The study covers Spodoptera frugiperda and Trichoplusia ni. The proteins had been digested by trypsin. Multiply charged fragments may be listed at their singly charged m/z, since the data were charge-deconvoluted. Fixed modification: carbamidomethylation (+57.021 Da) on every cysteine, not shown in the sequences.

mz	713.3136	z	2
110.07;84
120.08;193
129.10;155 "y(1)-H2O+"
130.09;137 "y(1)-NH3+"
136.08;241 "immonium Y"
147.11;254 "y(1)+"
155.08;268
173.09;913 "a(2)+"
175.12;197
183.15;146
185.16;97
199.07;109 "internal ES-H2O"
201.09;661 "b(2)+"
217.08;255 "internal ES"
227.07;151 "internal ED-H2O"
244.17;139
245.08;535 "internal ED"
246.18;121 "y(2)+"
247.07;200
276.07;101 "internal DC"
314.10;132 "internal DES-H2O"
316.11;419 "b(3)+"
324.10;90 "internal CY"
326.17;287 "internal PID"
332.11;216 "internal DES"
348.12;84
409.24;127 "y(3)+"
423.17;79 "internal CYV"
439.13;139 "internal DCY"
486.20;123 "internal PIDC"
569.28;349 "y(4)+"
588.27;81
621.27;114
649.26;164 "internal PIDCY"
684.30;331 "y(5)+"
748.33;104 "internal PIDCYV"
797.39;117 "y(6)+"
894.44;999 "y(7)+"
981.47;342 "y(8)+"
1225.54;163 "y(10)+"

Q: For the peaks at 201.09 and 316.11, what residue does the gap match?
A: The difference is 115.02, which corresponds to aspartate (D), residue mass 115.03.

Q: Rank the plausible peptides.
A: AEDESPIDCYVK (prob. 99%)

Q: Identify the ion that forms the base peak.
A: At m/z 894.44: y(7)+, corresponding to the last 7 residues (PIDCYVK), charge 1+.

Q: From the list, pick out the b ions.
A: b2 and b3.